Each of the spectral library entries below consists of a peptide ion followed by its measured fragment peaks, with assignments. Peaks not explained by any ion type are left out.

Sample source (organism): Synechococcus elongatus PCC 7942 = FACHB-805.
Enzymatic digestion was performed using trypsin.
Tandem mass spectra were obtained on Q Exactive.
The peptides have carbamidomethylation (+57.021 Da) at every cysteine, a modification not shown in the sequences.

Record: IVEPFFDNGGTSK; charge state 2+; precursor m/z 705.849
102.06	6	E immonium
120.08	71	F immonium
129.10	10	y1-H2O
130.09	4	y1-NH3
147.11	6	y1
172.07	4	internal NG
185.16	100	a2
201.12	7	internal VE-CO
213.16	60	b2
217.13	29	internal PF-CO
229.12	7	internal VE
234.14	11	y2
245.13	12	internal PF
410.17	4	internal FFD
431.22	3	y5-H2O
449.24	12	y5
507.22	6	internal PFFD
535.25	12	y10²⁺
563.28	25	y6
678.30	26	y7
825.37	32	y8
972.44	16	y9
1052.46	4	y10-NH3
1069.49	30	y10
1198.53	5	y11
Confidence: 99%

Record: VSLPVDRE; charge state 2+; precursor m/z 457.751
159.11	20	a2
169.10	12	b2-H2O
169.13	18	internal PV-CO
173.13	7	internal SL-CO
187.11	17	b2
197.13	9	internal PV
201.12	6	internal SL
282.18	6	b3-H2O
287.13	4	y2-NH3
304.16	24	y2
308.16	35	y5²⁺
312.16	4	internal PVD
402.16	4	y3-NH3
419.19	11	y3
468.26	4	internal PVDR
518.26	19	y4
598.28	10	y5-NH3
615.31	100	y5
728.39	11	y6
815.43	19	y7
Confidence: 99%

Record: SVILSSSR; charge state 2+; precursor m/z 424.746
112.09	4	R-NH3 immonium
158.09	9	y1-NH3
159.11	100	a2
173.13	3	internal LS-CO
175.07	2	internal SS
175.12	27	y1
187.11	34	b2
199.18	16	internal IL-CO
201.12	5	internal LS
227.18	6	internal IL
245.12	6	y2-NH3
262.15	3	y2
300.19	7	b3
332.16	5	y3-NH3
349.18	4	y3
418.20	3	y4-H2O
419.19	4	y4-NH3
436.21	46	y4
531.29	6	y5-H2O
549.30	44	y5
662.38	42	y6
Confidence: 99%